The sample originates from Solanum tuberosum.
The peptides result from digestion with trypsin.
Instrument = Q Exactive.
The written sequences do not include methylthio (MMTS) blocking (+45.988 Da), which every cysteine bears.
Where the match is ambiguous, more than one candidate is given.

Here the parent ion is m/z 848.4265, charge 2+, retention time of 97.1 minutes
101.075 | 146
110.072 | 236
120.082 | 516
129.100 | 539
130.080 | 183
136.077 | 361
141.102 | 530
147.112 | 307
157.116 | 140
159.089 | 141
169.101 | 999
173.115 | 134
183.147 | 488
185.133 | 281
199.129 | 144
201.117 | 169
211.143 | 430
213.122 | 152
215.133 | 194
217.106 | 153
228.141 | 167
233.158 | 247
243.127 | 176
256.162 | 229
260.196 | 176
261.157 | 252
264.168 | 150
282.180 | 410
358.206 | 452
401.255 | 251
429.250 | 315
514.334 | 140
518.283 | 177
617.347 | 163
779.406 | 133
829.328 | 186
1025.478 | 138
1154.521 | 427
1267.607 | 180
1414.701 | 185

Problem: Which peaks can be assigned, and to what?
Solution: 120.082 imm(F), 136.077 imm(Y), 141.102 a2, 147.112 y1, 260.196 y2, 264.168 b3-H2O, 282.180 b3, 401.255 a4, 429.250 b4, 518.283 y4, 617.347 y5, 1154.521 y10, 1267.607 y11, 1414.701 y12

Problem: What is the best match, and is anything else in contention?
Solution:
1) APIFLGSYDDVEEIK	high

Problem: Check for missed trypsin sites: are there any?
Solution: Missed cleavages: none.

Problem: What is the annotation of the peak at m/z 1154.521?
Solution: m/z 1154.521 is identified as y10, representing the last 10 residues (GSYDDVEEIK), charge 1+.